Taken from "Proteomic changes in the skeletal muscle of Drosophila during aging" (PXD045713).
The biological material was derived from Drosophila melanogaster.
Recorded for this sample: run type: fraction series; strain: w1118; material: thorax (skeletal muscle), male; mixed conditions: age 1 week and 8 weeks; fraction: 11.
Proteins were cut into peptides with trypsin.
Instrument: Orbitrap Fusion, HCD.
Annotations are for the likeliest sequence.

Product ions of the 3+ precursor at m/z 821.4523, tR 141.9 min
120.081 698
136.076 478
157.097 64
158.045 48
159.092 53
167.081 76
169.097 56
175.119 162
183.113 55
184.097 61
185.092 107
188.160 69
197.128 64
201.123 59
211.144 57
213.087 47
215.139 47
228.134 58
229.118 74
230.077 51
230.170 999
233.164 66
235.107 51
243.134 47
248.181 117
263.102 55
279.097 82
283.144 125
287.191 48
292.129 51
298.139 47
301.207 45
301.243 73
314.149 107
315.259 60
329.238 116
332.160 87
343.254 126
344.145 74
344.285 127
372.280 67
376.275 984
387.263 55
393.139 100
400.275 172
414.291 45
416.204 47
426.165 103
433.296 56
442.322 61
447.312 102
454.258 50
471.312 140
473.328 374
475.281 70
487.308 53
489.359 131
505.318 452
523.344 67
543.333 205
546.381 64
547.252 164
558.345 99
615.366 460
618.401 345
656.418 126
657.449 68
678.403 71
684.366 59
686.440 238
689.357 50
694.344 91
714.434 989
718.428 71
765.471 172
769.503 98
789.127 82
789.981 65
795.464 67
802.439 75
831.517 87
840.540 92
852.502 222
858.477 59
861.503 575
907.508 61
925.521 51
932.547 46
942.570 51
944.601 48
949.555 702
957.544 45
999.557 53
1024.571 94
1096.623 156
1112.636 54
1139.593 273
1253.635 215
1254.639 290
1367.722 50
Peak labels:
| m/z | ion |
|---|---|
| 376.275 | y1 +K[+229.1629] |
| 505.318 | y2 +E |
| 618.401 | y3 +L |
| 765.471 | y4 +F |
| 852.502 | y5 +S |
| 949.555 | y6 +P |
| 475.281 | y6^2 |
| 1096.623 | y7 +F |
| 287.191 | b1 +[+229.1629]-G |
| 400.275 | b2 +L |
| 471.312 | b3 +A |
| 558.345 | b4 +S |
| 615.366 | b5 +G |
| 714.434 | b6 +V |
| 861.503 | b7 +F |
| 1024.571 | b8 +Y |
| 1139.593 | b9 +D |
| 1253.635 | b10 +N |
| 487.308 | y2-18 |
| 372.280 | a2 |
| 686.440 | a6 |
| 157.097 | internal-GV |
| 167.081 | internal-PS-18 |
| 185.092 | internal-PS |
| 215.139 | internal-LE-28 |
| 228.134 | internal-NI |
| 230.077 | internal-DN |
| 235.107 | internal-SF |
| 243.134 | internal-LE |
| 279.097 | internal-YD |
| 314.149 | internal-FPS-18 |
| 332.160 | internal-FPS |
| 393.139 | internal-YDN |
| 426.165 | internal-FYD |
| 120.081 | Imm-F |
| 136.076 | Imm-Y |
| 230.170 | intact tag |
| 1254.639 | b10 M+1 |
Putative peptide: [+229.1629]-GLASGVFYDNIFPSFLEK[+229.1629]
Estimated probability: 99%
Elemental formula: C112[13C]8H178N22[15N]2O31; Precursor mass error: +2.1 ppm; Backbone bonds with an ion: 17 of 17; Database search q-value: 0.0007; Species: Drosophila melanogaster; Measured neutral mass: 2461.335 Da; Order not fixed by the main ion series: none